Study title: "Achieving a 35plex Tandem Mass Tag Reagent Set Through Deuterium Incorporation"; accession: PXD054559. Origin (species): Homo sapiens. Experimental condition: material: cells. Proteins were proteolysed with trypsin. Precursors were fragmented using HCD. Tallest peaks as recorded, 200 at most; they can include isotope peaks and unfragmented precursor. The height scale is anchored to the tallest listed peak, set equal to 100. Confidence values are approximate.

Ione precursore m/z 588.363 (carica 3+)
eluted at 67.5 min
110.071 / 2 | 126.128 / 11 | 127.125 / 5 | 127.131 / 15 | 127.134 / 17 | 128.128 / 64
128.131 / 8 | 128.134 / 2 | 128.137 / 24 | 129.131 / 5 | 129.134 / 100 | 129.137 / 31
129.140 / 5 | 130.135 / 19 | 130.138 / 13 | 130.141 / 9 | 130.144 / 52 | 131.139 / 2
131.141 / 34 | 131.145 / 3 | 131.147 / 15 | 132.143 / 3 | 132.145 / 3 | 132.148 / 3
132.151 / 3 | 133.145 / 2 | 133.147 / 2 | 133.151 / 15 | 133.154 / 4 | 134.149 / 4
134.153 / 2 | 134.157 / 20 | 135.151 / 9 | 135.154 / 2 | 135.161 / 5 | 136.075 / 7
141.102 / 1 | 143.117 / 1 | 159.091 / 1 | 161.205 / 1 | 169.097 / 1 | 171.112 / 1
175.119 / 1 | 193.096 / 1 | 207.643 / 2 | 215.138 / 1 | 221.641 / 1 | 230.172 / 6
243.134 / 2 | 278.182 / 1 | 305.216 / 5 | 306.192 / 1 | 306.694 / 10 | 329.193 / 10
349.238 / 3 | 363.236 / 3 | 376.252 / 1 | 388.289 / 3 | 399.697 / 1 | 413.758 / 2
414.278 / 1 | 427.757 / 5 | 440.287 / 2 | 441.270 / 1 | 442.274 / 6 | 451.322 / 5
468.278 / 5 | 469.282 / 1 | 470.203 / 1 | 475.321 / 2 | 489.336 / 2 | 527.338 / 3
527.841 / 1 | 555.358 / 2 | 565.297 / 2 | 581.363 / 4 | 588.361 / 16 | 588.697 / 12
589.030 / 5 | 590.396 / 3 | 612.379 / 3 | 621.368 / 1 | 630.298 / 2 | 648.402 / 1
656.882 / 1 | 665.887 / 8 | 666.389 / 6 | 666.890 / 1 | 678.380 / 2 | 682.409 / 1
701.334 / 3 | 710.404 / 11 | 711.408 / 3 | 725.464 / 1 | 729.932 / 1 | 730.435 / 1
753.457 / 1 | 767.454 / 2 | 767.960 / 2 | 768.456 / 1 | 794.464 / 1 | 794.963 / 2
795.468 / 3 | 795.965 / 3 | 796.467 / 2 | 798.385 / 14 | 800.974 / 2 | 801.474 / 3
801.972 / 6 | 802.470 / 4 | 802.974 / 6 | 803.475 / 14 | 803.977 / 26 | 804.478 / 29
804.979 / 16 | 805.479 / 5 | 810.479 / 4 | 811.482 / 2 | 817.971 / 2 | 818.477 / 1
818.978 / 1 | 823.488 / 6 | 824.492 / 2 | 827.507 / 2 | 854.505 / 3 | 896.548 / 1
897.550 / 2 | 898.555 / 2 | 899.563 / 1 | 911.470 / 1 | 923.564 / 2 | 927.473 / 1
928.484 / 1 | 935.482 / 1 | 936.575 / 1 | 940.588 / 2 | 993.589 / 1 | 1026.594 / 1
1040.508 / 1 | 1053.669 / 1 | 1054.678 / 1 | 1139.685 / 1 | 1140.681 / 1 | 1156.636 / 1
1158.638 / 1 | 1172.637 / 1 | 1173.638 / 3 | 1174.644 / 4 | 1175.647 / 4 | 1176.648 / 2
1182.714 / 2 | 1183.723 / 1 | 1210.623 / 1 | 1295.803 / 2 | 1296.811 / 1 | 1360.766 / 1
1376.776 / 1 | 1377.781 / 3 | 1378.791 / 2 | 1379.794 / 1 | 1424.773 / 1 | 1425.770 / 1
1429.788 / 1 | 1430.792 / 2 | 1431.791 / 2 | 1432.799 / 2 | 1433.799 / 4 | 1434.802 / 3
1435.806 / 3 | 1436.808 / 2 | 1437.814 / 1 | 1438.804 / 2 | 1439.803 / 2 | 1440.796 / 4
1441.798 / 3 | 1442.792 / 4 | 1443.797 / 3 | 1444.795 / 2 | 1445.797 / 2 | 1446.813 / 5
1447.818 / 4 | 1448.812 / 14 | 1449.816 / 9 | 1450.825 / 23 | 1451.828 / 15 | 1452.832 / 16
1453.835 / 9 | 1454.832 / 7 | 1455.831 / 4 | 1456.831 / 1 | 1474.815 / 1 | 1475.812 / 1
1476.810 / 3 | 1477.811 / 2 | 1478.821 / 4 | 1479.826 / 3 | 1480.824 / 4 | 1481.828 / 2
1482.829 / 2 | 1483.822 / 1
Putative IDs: {"[+304.2071]-YLELLGYRK[+304.2071]": "firm"}
Mods: a TMTpro tag on the N-terminus and a TMTpro tag on K9
Elemental formula: C71[13C]14H137N15[15N]4O20
Share of listed intensity explained: 57%
Backbone bonds with an ion: 7 of 8
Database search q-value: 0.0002
From protein: Protein transport protein Sec31A (SEC31A, O94979)
Residues: 489-497
Observed mass: 1762.067 Da
Order not shown by the fragments: Y7-R8
Matched peaks:
mz,ion
126.128,reporter
127.125,reporter
127.131,reporter
127.134,reporter
128.128,reporter
128.131,reporter
128.134,reporter
128.137,reporter
129.131,reporter
129.134,reporter
129.137,reporter
129.140,reporter
130.135,reporter
130.138,reporter
130.141,reporter
130.144,reporter
131.139,reporter
131.141,reporter
131.145,reporter
131.147,reporter
132.143,reporter
132.145,reporter
132.148,reporter
132.151,reporter
133.145,reporter
133.147,reporter
133.151,reporter
133.154,reporter
134.149,reporter
134.153,reporter
134.157,reporter
135.151,reporter
135.154,reporter
135.161,reporter
136.075,immonium Y
305.216,intact tag
440.287,a1
451.322,y1
468.278,b1
469.282,b1 iso1
527.338,y6 2+
527.841,y6 2+ iso1
581.363,b2
588.361,parent 3+
588.697,parent 3+ iso1
589.030,parent 3+ iso2
590.396,y2-NH3
648.402,y8 2+
656.882,b8 2+
682.409,a3
710.404,b3
711.408,b3 iso1
753.457,y3-NH3
810.479,y4-NH3
811.482,y4-NH3 iso1
823.488,b4
824.492,b4 iso1
827.507,y4
923.564,y5-NH3
936.575,b5
940.588,y5
993.589,b6
1053.669,y6
1054.678,y6 iso1
1182.714,y7
1183.723,y7 iso1
1295.803,y8
1296.811,y8 iso1
Probable second peptide in the scan: [+304.2071]-HLGLEIPAWDGPR (3+, m/z 588.99): y1 175.119, y3 329.193, b2 555.358, b3 612.379, y5 630.298, y6 701.334, b4 725.464, y7 798.385, b5 854.505, y8 911.470, y11 1210.623